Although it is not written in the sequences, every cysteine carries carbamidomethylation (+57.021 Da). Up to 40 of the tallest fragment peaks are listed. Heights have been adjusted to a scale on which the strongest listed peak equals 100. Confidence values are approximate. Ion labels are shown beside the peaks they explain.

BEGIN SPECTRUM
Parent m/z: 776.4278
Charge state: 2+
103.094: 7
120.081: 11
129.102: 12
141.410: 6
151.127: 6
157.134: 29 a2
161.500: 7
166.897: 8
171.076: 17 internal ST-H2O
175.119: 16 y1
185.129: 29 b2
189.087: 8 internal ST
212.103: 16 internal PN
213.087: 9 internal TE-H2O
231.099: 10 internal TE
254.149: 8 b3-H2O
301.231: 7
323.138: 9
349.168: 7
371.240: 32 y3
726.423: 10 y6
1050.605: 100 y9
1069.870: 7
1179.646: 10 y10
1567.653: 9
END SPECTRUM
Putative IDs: {"LASTEPNLQNIPVR": "90%"}
Mods: none; Chemical formula: C67H114N20O22; Theoretical neutral mass: 1550.8417 Da; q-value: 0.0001; From protein: DNA polymerase I (polA, Q0K851); Location: 679-692; Protein's organism: Cupriavidus necator; Neutral mass: 1550.841 Da; Stretches of unproven order: L1-A2, S3-T4, P6-L8, Q9-I11, P12-V13

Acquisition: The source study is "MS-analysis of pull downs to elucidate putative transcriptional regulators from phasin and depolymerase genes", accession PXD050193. Species sampled: Cupriavidus necator H16. The sample: strain: Re2058/pCB113 (derived from H16); material: promoter pull-down eluate from crude protein extract; medium: mineral salts medium with canola oil and urea; treatment: promoter DNA pull-down. Protease: trypsin. Acquisition instrument: Q Exactive HF. Fragments with a clear isotope pattern were recalculated as singly charged ions.